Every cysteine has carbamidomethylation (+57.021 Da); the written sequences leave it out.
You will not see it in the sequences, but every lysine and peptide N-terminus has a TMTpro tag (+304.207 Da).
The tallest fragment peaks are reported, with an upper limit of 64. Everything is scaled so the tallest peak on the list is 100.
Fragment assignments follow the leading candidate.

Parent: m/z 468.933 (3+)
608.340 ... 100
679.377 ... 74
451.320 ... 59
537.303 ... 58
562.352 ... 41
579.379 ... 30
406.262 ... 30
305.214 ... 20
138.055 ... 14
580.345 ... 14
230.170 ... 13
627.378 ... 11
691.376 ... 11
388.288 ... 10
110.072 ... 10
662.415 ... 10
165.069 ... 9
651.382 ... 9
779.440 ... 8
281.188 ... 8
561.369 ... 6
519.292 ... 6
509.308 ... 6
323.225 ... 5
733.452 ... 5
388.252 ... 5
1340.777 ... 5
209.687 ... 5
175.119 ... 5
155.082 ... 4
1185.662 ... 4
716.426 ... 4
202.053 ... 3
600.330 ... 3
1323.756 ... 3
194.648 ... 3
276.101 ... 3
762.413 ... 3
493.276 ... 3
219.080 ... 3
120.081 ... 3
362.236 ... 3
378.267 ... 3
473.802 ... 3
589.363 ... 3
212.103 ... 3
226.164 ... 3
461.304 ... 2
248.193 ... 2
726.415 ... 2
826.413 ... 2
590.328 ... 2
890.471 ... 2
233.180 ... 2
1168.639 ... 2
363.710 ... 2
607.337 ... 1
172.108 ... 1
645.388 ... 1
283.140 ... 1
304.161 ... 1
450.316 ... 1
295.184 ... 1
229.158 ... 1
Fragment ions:
451.320	y1
226.164	y1++
579.379	y2
726.415	y3
363.710	y3++
406.262	b1
537.303	b2
608.340	b3
679.377	b4
826.413	b5
561.369	y2-H2O
562.352	y2-NH3
662.415	y3-CH4SO
733.452	y4-CH4SO
779.440	y4-H2O
519.292	b2-H2O
590.328	b3-H2O
762.413	b5-CH4SO
890.471	b6-CH4SO
378.267	a1
509.308	a2
580.345	a3
651.382	a4
219.080	int(AM[+15.9949])
276.101	int(M[+15.9949]Q)
305.214	whole tag
Sequence: TMAAM[+15.9949]QK (very high)
Formula: C47[13C]14H107N11[15N]4O17S2
Monoisotopic mass: 1403.7762 Da
Share of listed intensity explained: 74%
Cleavages seen: 6 of 6
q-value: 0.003
Species: Python bivittatus
Observed mass: 1403.777 Da
Residues whose order the peaks leave open: none

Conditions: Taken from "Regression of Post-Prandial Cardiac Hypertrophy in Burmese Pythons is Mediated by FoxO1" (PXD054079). Sample from Python bivittatus. Ventricle lysed in SDS buffer, reduced/alkylated, SP3 digestion with Lys-C/trypsin, TMTpro 16-plex labelling, high-pH reversed-phase fractionation into 12 fractions, nano C18 LC on Q Exactive HF-X, HCD MS2 data-dependent top-15. Sample conditions: material: heart ventricle tissue; mixed: pooled feeding timepoints (TMT multiplex). Proteins were subjected to digestion with trypsin. What were the spectra measured on? Q Exactive HF-X. Multiply charged fragments may be listed at their singly charged m/z, since the data were charge-deconvoluted.